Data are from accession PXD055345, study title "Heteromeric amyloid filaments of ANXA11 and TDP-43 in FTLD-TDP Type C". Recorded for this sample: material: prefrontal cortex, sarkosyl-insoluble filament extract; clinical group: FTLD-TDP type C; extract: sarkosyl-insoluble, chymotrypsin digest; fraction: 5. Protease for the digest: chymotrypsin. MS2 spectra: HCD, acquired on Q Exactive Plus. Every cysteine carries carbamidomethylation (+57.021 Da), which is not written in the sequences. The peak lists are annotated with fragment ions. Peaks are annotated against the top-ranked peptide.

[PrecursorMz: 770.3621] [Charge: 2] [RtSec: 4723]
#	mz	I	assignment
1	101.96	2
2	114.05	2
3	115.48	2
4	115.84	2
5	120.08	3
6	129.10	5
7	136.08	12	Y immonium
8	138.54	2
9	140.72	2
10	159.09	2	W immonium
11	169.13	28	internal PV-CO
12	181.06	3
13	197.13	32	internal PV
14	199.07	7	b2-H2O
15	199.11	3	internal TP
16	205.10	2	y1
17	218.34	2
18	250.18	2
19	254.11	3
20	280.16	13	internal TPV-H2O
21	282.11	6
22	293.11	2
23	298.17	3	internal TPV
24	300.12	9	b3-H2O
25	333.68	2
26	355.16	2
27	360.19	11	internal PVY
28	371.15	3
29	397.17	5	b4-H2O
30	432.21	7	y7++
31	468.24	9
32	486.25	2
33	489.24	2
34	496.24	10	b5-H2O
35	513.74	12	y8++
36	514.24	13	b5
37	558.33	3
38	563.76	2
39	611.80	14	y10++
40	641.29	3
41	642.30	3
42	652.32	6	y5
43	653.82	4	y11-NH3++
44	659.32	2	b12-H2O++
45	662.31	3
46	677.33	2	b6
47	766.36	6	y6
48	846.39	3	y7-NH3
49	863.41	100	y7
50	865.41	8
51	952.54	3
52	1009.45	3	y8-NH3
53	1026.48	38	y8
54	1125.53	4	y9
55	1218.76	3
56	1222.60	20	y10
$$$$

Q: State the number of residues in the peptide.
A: It contains 13 residues.

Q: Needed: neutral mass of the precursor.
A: 1538.710 Da, which is the difference m/z − 1.00728 multiplied by 2.

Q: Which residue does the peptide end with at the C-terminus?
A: Tryptophan, written W.

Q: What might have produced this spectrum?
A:
1. ESTPVYPNAGRYW	99%

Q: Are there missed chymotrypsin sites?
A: 1 left uncut: after Y12.

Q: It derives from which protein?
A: Acetyl-coenzyme A synthetase 2-like, mitochondrial (ACSS1, Q9NUB1), residues 361 to 373.

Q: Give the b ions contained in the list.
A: b5 and b6.